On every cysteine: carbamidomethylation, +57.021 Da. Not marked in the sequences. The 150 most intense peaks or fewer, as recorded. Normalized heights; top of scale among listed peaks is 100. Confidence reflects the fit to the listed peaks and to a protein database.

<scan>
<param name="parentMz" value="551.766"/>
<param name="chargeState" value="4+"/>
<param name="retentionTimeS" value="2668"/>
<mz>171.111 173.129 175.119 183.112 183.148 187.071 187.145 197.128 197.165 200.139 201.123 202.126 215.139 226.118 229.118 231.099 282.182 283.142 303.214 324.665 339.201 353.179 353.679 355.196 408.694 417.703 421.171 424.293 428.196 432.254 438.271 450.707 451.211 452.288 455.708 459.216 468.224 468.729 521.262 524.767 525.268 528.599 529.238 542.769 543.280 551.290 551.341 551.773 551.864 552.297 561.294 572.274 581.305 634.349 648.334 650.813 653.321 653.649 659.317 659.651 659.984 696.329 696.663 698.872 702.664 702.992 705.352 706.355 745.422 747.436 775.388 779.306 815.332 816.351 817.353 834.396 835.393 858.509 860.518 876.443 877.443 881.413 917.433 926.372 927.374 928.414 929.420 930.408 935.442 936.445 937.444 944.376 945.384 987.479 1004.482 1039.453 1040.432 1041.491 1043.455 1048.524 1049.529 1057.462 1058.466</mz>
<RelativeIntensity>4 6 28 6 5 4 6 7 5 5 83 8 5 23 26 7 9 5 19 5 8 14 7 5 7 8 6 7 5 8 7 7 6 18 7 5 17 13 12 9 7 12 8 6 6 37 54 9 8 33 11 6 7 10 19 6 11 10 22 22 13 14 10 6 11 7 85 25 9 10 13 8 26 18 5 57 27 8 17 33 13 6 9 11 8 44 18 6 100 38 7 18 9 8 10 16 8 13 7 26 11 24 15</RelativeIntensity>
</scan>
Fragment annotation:
ion	m/z
y1	175.119
int(EG)	187.071
int(LT-CO)	187.145
int(LT-H2O)	197.128
a2	201.123
a2+i	202.126
int(LT)	215.139
b2	229.118
int(TE)	231.099
y2	303.214
y5(2+)	324.665
y6(2+)	353.179
y6(2+)+i	353.679
y7-H2O(2+)	408.694
y7(2+)	417.703
y3	432.254
y8-H2O(2+)	459.216
y8(2+)	468.224
y8(2+)+i	468.729
y9(2+)	524.767
y9(2+)+i	525.268
y4	561.294
y10(2+)	581.305
y5	648.334
y18(3+)	659.317
y18(3+)+i	659.651
y18(3+)+2i	659.984
y6	705.352
y6+i	706.355
y7	834.396
y7+i	835.393
y8-H2O	917.433
y8	935.442
y8+i	936.445
y8+2i	937.444
y9	1048.524
y9+i	1049.529
Peptide: VEGTDGHEAFLLTEGSEEKR (near certain)
Monoisotopic mass: 2203.0393 Da
Matched intensity: 49%
Cleavages seen: 11 of 19
Protein: Mitofusin-2 (MFN2, O95140)
Observed mass: 2203.035 Da

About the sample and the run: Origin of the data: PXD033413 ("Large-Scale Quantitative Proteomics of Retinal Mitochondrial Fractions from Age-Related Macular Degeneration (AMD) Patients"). Species sampled: Homo sapiens. Label-free quantitative proteomics of organelle (mitochondria)-enriched fractions of retinal pigment epithelium from human donor eyes, comparing donors without AMD (Minnesota Grading System stage 1) with donors with early AMD (stage 2). The aim is to find dysregulation of the RPE mitochondrial proteome during the transition from healthy aging to early AMD. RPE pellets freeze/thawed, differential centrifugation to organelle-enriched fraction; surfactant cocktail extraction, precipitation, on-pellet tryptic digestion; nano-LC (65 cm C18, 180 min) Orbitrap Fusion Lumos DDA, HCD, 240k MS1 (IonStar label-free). Sample details: material: retinal pigment epithelium, organelle-enriched fraction; clinical group: early AMD (Minnesota Grading System stage 2). The protein sample was treated with trypsin for digestion. The mass spectrometer was Orbitrap Fusion Lumos.